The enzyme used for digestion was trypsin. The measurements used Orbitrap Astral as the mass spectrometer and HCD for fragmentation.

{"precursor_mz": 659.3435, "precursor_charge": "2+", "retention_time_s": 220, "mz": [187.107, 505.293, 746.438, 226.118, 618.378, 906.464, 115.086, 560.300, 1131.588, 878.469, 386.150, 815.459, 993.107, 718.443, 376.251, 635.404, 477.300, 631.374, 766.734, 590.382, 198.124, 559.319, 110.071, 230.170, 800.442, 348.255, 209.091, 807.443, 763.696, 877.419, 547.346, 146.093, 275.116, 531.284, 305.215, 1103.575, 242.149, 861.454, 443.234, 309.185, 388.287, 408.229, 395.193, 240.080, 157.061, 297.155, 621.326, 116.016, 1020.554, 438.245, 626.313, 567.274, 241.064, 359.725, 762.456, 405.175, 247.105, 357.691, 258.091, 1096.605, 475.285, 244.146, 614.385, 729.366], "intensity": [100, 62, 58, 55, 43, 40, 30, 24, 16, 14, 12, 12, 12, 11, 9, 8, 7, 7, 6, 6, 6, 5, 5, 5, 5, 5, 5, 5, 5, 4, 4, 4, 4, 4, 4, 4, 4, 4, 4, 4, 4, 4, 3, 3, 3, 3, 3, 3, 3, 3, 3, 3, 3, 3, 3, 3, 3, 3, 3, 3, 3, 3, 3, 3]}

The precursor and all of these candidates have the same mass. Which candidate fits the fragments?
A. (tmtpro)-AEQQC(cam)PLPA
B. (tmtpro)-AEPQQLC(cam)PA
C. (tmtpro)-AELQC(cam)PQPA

(tmtpro)-AELQC(cam)PQPA (C). b and y ions that find a matching peak: 4 for A, 4 for B and 7 for C.

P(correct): 0.98
Peaks accounted for: 187.107 -> y2 | 198.124 -> internal-PQ-CO | 226.118 -> internal-PQ | 242.149 -> internal-LQ | 258.091 -> internal-C(cam)P | 297.155 -> y3-H2O | 305.215 -> whole tag | 348.255 -> a1 | 376.251 -> b1 | 386.150 -> internal-QC(cam)P | 395.193 -> y4-NH3 | 477.300 -> a2 | 505.293 -> b2 | 590.382 -> a3 | 618.378 -> b3 | 718.443 -> a4 | 746.438 -> b4 | 878.469 -> a5 | 906.464 -> b5 | 1131.588 -> b7